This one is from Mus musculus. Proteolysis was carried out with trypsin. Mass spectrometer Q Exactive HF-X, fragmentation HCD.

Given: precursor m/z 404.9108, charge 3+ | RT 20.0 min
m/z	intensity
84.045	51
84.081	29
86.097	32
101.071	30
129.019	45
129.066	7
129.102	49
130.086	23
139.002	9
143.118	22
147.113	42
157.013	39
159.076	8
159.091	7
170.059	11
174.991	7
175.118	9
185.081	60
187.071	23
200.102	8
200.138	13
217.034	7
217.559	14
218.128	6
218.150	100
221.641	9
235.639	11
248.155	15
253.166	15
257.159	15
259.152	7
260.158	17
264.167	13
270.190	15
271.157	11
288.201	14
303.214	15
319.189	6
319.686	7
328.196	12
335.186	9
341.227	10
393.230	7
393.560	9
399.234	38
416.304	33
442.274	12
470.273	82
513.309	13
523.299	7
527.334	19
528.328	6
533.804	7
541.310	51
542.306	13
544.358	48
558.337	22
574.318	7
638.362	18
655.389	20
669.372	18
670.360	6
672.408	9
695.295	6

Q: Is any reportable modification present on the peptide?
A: No reportable modification.

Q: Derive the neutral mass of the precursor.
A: From (m/z − 1.00728) × 3 we get 1211.711 Da.

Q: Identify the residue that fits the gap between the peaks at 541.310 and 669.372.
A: The gap equals 128.062 and corresponds to glutamine (Q), which has a residue mass of 128.059.

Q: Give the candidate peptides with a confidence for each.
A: LRAEAQQLRK
Confidence: almost certain, 99%
Close rivals: none close

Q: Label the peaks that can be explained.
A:
470.27: b4
541.31: b5
84.05: imm(E-H2O)
129.10: y1-H2O
544.36: y4
147.11: y1
399.23: prec-NH3+++
416.30: y3
86.10: imm(L/I)
101.07: imm(Q)
84.08: imm(K-NH3)
130.09: y1-NH3
655.39: y5-NH3
527.33: y4-NH3
669.37: b6
253.17: b2-NH3
303.21: y2
270.19: b2
264.17: y4-NH3++
200.14: y3-NH3++
442.27: a4
328.20: y5-NH3++
235.64: b4++
271.16: b5++
341.23: b3
672.41: y5
335.19: b6++
200.10: internal-AQ
533.80: b9++
523.30: b5-H2O